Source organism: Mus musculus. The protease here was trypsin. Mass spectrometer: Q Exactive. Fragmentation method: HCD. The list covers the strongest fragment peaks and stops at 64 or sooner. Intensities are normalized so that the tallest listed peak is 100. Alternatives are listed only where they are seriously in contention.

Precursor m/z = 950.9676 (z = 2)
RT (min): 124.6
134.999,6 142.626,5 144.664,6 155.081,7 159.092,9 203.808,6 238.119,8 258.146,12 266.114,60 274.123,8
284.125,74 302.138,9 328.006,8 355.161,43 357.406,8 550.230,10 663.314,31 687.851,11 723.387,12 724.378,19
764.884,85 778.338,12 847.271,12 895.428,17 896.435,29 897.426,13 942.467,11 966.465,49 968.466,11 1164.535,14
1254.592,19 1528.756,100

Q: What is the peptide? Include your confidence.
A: (ac)-GTTAPGPIC(cam)LLDLC(cam)DQK (99%)

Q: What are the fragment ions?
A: y13 = 1528.756; y13 2+ = 764.884; b3-H2O = 284.125; b4-H2O = 355.161; y5 = 663.314; y9 = 1164.535; b9 = 897.426; y2-NH3 = 258.146; y6 = 778.338; y11 2+ = 687.851; y4 = 550.230; b3 = 302.138; int. IC(cam) = 274.123; int. PG = 155.081

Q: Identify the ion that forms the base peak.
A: The ion at m/z 1528.756 is y13, corresponding to the last 13 residues (PGPICLLDLCDQK), charge 1+.

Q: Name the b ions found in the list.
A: b3 and b9.

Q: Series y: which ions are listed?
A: y4, y5, y6, y9, y11 and y13.

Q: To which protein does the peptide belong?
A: Inner centromere protein (Incenp, Q9WU62), residues 2 to 18.